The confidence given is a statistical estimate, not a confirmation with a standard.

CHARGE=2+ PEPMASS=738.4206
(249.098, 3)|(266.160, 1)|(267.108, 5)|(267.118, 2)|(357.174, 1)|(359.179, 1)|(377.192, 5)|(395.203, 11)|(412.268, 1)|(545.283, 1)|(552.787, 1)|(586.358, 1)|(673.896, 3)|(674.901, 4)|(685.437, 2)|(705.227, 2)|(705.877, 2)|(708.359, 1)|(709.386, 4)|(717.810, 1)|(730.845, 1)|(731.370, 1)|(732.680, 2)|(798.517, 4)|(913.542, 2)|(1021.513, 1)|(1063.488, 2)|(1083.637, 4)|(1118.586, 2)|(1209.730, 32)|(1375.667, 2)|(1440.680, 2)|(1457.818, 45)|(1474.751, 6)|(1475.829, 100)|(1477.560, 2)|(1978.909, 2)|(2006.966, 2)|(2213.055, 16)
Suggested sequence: EHKPADLVNVVVR - 0.99
Elemental formula: C65H110N20O19 | Monoisotopic mass: 1474.8256 Da | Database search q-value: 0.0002
Fragment ions:
249.098  b(2)-18
267.108  b(2)
377.192  b(3)-18
395.203  b(3)
545.283  b(5)-18
586.358  y(5)
673.896  y(12)^2+
685.437  y(6)
798.517  y(7)
913.542  y(8)
1209.730  y(11)
1475.829  precursor

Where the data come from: Proteolytic enzyme: trypsin. Analysis was carried out on timsTOF Pro.